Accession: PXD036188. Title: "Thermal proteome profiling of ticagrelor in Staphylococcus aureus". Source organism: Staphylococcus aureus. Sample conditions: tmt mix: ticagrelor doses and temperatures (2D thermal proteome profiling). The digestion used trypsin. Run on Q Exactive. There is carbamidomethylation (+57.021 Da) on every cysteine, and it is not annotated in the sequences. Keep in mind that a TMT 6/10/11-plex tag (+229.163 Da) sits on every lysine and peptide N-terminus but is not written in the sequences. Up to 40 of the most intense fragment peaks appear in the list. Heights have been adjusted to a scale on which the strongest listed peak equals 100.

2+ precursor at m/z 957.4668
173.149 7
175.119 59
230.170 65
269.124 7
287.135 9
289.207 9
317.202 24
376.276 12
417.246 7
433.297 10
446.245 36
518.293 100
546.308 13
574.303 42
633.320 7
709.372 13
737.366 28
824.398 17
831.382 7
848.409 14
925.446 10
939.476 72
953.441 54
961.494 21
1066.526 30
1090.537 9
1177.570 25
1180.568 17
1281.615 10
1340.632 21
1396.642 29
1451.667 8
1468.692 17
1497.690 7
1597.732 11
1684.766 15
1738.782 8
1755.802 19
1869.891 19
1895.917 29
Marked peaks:
175.119: y1 +R
417.246: y3 +LE
518.293: y4 +T
633.320: y5 +D
848.409: y7 +NT
961.494: y8 +I
1090.537: y9 +E
1177.570: y10 +S
1340.632: y11 +Y
1468.692: y12 +Q
1597.732: y13 +E
317.202: b1 +S
446.245: b2 +E
574.303: b3 +Q
737.366: b4 +Y
824.398: b5 +S
953.441: b6 +E
1066.526: b7 +I
1180.568: b8 +N
1281.615: b9 +T
1396.642: b10 +D
1497.690: b11 +T
287.135: y2-NH3
831.382: y7-NH3
1451.667: y12-NH3
289.207: a1
546.308: a3
709.372: a4
925.446: a6
230.170: tag ion
Proposed sequence: SEQYSEINTDTLER (confidence 99%)
Mass error: -1.4 ppm; Explained intensity: 78%; Bond coverage: 12 of 13; Protein: ArsR family transcriptional regulator (rzcA, O85142); Location: 2-15; Species: Staphylococcus aureus